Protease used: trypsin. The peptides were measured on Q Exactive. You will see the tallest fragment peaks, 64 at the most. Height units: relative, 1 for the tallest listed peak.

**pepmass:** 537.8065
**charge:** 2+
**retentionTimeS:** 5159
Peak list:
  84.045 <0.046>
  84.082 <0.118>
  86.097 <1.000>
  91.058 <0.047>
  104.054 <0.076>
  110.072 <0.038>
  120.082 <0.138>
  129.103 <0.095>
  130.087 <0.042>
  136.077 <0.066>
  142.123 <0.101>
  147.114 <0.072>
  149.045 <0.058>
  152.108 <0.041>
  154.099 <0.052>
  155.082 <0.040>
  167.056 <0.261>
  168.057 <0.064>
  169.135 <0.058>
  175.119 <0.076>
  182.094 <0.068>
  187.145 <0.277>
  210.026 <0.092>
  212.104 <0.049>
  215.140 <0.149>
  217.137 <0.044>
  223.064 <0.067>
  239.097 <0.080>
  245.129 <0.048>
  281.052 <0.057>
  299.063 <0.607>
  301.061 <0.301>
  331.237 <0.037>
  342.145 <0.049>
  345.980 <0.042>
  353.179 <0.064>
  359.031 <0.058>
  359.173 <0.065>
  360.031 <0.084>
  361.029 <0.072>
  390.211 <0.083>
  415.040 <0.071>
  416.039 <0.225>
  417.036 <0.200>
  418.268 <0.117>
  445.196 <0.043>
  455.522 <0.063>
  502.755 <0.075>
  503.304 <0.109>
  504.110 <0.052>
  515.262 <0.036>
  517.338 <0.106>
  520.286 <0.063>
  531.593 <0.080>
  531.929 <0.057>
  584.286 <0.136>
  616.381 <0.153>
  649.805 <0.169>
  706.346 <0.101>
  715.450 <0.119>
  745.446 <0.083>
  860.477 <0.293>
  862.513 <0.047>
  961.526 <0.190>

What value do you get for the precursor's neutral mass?
Applying (m/z − 1.00728) × 2 yields 1073.598 Da.

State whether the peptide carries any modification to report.
No reportable modification.

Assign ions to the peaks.
147.114 y1 +K; 331.237 y3 +AL; 418.268 y4 +S; 517.338 y5 +V; 745.446 y7 +DI; 860.477 y8 +D; 961.526 y9 +T; 215.140 b2 +LT; 445.196 b4 +DD; 129.103 y1-H2O; 130.087 y1-NH3; 187.145 a2; 84.082 imm. K-NH3; 86.097 imm. L/I

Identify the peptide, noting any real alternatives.
LTDDIVSALK 0.99

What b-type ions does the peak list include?
b2 and b4.